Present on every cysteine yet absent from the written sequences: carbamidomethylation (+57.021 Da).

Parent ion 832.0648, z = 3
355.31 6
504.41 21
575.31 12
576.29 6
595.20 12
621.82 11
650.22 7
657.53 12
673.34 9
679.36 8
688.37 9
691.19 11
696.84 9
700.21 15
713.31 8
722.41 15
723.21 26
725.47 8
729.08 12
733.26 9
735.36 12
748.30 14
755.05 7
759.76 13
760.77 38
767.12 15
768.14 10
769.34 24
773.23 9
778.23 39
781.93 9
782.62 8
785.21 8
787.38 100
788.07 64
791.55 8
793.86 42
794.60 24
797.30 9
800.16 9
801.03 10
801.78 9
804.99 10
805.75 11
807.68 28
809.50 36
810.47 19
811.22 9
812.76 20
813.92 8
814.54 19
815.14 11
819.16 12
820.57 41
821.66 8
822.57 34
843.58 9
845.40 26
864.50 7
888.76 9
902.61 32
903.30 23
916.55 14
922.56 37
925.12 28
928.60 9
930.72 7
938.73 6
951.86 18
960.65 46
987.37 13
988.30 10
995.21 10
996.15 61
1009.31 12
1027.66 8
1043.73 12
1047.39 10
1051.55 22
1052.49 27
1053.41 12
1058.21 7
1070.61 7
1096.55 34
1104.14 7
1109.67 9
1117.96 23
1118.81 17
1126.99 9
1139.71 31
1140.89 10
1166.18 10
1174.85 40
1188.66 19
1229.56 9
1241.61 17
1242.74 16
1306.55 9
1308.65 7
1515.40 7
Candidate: DTSSSNVDDRTQHEIYAAPFLK (0.99)
Molecular formula: C107H164N30O39
Error: -1.9 ppm
Intensity explained: 34%
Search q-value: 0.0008
Organism: Serendipita vermifera
Neutral mass: 2493.173 Da
Residues whose order the peaks leave open: N6-V7, D8-Q12, P19-F20
Assignments: 504.41: y4 | 575.31: y5 | 809.50: y7 | 922.56: y8 | 1051.55: y9 | 1188.66: y10 | 902.61: y15++ | 1009.31: y17++ | 1052.49: y18++ | 1139.71: y20++ | 793.86: y21+++ | 691.19: b7 | 1306.55: b12 | 722.41: b13++ | 843.58: b15++ | 925.12: b16++ | 960.65: b17++ | 996.15: b18++ | 1117.96: b20++ | 1174.85: b21++ | 791.55: y7-H2O | 903.30: b9-H2O | 673.34: b7-H2O or y17+++ | 810.47: y7 iso1

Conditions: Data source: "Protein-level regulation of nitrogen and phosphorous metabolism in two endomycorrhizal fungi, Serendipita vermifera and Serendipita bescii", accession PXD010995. The sample was obtained from Serendipita vermifera MAFF 305830. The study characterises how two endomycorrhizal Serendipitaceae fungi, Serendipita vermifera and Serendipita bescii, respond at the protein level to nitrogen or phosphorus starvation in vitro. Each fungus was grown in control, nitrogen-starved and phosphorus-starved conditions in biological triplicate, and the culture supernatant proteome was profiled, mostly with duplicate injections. The sample: method: 2D LC-MS/MS, LTQ Orbitrap. Protein digestion was performed with trypsin. Fragment m/z values are accurate only to about 0.5.